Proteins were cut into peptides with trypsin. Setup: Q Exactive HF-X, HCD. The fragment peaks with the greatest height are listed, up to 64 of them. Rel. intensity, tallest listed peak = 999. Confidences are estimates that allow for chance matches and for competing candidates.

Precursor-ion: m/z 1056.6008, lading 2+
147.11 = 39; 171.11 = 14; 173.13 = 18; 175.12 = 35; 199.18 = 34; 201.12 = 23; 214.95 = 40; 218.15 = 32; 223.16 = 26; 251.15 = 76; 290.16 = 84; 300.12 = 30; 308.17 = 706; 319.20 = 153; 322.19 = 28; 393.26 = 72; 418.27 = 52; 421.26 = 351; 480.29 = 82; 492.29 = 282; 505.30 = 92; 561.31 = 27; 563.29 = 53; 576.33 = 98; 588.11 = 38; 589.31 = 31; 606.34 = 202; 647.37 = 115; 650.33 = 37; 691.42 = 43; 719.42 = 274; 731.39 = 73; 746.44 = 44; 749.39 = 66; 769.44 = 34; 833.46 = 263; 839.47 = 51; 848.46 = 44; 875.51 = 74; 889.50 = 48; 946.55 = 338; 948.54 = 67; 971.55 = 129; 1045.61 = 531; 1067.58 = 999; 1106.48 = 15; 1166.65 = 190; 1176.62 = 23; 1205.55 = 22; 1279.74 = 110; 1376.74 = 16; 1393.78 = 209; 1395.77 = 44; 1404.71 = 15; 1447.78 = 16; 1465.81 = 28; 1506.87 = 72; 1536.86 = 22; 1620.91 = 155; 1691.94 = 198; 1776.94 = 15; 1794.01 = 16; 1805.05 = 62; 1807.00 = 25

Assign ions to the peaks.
[(147.11, "y1"), (218.15, "y2"), (319.20, "y3"), (418.27, "y4"), (505.30, "y5"), (576.33, "y6"), (647.37, "y7"), (746.44, "y8"), (1067.58, "y11"), (1166.65, "y12"), (1393.78, "y14"), (1506.87, "y15"), (1620.91, "y16"), (1691.94, "y17"), (971.55, "y19^2"), (171.11, "b2"), (308.17, "b3"), (421.26, "b4"), (492.29, "b5"), (606.34, "b6"), (719.42, "b7"), (833.46, "b8"), (946.55, "b9"), (1045.61, "b10"), (1279.74, "b12"), (1536.86, "b15"), (1794.01, "b18"), (201.12, "y2-NH3"), (290.16, "b3-H2O"), (589.31, "b6-NH3"), (393.26, "a4"), (691.42, "a7"), (223.16, "int. HL-CO"), (251.15, "int. HL"), (322.19, "int. HLA"), (563.29, "int. PHSVAA")]

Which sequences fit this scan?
{"AVHLANLNLVPHSVAASVTAK": "99%"}

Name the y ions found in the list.
y1, y2, y3, y4, y5, y6, y7, y8, y11, y12, y14, y15, y16, y17 and y19.